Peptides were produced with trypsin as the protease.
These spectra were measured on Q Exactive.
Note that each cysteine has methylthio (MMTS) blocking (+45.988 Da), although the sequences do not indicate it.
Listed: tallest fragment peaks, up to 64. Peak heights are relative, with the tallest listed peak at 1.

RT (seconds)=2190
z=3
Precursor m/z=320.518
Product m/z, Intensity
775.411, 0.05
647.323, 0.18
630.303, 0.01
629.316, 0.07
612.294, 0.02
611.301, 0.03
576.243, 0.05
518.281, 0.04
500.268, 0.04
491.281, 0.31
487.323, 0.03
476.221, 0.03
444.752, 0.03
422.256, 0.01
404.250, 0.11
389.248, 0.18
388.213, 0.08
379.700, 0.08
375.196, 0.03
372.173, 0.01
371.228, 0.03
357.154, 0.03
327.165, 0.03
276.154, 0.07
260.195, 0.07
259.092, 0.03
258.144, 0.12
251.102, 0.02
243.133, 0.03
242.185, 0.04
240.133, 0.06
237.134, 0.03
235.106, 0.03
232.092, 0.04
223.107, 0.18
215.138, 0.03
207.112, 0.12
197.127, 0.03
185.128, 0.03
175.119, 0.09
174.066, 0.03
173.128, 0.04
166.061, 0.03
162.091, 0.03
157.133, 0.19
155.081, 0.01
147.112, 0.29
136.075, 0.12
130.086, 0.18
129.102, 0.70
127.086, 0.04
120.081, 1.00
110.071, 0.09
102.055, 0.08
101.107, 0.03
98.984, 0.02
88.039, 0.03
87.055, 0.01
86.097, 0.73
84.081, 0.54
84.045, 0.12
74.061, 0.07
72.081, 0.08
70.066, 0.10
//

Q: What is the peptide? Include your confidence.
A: ALKEEIEK (confidence 0.99)

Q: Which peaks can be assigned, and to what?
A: {"y1^2": 74.06, "immonium E-H2O": 84.05, "immonium K-NH3": 84.08, "immonium L/I": 86.10, "immonium K": 101.11, "immonium E": 102.06, "y1-H2O": 129.10, "y1-NH3": 130.09, "y1": 147.11, "a2": 157.13, "b2": 185.13, "y2-H2O": 258.14, "y2": 276.15, "y3-H2O": 371.23, "internal-EEI": 372.17, "y6-NH3^2": 379.70, "y6^2": 388.21, "y7^2": 444.75, "y4-H2O": 500.27, "y4": 518.28, "y5-H2O": 629.32, "y5-NH3": 630.30, "y5": 647.32, "y6": 775.41}

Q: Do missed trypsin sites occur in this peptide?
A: Uncut after K3; total 1.

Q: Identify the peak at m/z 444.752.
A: Peak at m/z 444.752, assigned y7^2: the last 7 residues (LKEEIEK), charge 2+.

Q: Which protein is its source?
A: E4 ubiquitin-protein ligase UFD2 (UFD2, P54860), residues 413 to 420.

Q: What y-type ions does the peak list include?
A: y1, y2, y4, y5, y6 and y7.